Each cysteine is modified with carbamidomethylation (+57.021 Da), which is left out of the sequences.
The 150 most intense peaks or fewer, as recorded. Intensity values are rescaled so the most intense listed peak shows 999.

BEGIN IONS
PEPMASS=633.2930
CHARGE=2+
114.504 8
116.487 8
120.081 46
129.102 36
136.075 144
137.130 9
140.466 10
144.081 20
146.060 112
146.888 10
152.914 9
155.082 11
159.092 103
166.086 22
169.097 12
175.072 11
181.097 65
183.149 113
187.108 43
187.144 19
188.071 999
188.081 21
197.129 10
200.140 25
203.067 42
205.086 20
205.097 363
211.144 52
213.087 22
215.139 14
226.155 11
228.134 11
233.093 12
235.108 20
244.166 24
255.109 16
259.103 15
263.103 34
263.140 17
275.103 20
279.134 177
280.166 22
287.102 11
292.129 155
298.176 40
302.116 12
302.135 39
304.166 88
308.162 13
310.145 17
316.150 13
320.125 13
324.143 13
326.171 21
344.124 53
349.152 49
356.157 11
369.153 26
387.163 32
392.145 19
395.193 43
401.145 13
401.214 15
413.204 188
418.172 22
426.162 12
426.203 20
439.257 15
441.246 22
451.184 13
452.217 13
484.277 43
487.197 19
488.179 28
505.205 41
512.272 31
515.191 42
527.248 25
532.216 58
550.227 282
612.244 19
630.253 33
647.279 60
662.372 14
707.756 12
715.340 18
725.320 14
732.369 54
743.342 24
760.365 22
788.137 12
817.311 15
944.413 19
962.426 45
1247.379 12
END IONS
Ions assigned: 205.097 -> y1 | 304.166 -> y2 | 292.129 -> b2 | 349.152 -> b3 | 550.227 -> b5 | 647.279 -> b6 | 760.365 -> b7 | 962.426 -> b9 | 275.103 -> b2-NH3 | 418.172 -> b4-H2O | 532.216 -> b5-H2O | 630.253 -> b6-NH3 | 743.342 -> b7-NH3 | 944.413 -> b9-H2O | 732.369 -> a7 | 259.103 -> int GSN | 280.166 -> int PIS-H2O | 298.176 -> int PIS | 302.135 -> int SDV | 316.150 -> int ISD | 356.157 -> int GSNP | 387.163 -> int QGSN | 413.204 -> int PISD | 512.272 -> int PISDV | 136.075 -> immonium Y | 159.092 -> immonium W
Match: YQGSNPISDVW (0.99)
Formula: C57H80N14O19; Calculated monoisotopic mass: 1264.5724 Da; Precursor mass error: -0.8 ppm; Share of listed intensity explained: 41%; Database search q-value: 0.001; Protein: Hydroxyacid-oxoacid transhydrogenase, mitochondrial (hphd-1, Q9U2M4); Location: 269-279; Order taken from the database: Y1-Q2, S4-N5, S8-D9

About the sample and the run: This one is from Caenorhabditis elegans. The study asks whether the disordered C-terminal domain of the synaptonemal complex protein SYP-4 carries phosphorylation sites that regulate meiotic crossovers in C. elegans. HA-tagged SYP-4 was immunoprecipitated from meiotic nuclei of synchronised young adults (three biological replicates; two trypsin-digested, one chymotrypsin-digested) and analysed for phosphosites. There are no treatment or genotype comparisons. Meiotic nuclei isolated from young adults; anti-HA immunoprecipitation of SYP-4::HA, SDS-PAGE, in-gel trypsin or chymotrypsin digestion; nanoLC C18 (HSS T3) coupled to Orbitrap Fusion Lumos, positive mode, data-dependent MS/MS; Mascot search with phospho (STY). Conditions of this sample: strain: syp-4::ha(ie29); gfp::cosa-1(meIs8); genotype: HA-tagged SYP-4, GFP-tagged COSA-1; material: meiotic nuclei from germline; time: young adult (48 hours after L1); medium: peptone-enriched nematode growth medium with E. coli OP50; treatment: bait: anti-HA antibody (SYP-4::HA); extract: anti-HA immunoprecipitation, in-gel digestion. The peptides result from digestion with chymotrypsin.